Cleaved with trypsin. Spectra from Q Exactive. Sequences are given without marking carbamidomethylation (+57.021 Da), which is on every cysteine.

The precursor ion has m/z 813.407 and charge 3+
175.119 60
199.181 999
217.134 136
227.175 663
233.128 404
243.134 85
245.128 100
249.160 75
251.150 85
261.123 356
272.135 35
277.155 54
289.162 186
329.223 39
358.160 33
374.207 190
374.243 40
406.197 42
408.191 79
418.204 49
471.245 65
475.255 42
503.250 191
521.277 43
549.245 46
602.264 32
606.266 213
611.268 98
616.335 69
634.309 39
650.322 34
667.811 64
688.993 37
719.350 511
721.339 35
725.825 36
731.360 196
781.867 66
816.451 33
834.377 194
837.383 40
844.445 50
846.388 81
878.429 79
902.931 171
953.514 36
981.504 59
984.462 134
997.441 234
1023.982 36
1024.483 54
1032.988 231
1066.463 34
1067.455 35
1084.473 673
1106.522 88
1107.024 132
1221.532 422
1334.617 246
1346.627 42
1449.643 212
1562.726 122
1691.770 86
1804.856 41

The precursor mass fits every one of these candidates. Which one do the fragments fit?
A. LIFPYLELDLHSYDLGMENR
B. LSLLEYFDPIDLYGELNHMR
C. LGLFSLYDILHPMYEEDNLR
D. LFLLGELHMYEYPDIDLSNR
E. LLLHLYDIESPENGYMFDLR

A, peptide LIFPYLELDLHSYDLGMENR. Ion matches (b and y): 25 for A, 2 for B, 1 for C, 4 for D and 3 for E.

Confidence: high, 99%
Assigned peaks: 175.119 (y1), 199.181 (a2), 217.134 (internal FP-CO), 227.175 (b2), 233.128 (internal PY-CO), 243.134 (internal LE), 245.128 (internal FP), 249.160 (internal YL-CO), 251.150 (internal LH), 261.123 (internal PY), 272.135 (y2-NH3), 277.155 (internal YL), 289.162 (y2), 358.160 (internal ELD), 374.207 (internal PYL), 374.243 (b3), 406.197 (internal YLE), 408.191 (internal FPY), 418.204 (y3), 471.245 (internal LELD), 503.250 (internal PYLE), 521.277 (internal IFPY), 549.245 (y4), 602.264 (y10-H2O++), 606.266 (y5), 611.268 (y10++), 616.335 (internal PYLEL), 667.811 (y11++), 688.993 (y17+++), 719.350 (y6), 731.360 (internal PYLELD), 781.867 (y13++), 834.377 (y7), 837.383 (y14-H2O++), 846.388 (y14++), 902.931 (y15++), 984.462 (y16++), 997.441 (y8), 1023.982 (y17-H2O++), 1024.483 (y17-NH3++), 1032.988 (y17++), 1066.463 (y9-H2O), 1067.455 (y9-NH3), 1084.473 (y9), 1106.522 (y18++), 1107.024 (y18++ 13C), 1221.532 (y10), 1334.617 (y11), 1449.643 (y12), 1562.726 (y13), 1691.770 (y14), 1804.856 (y15)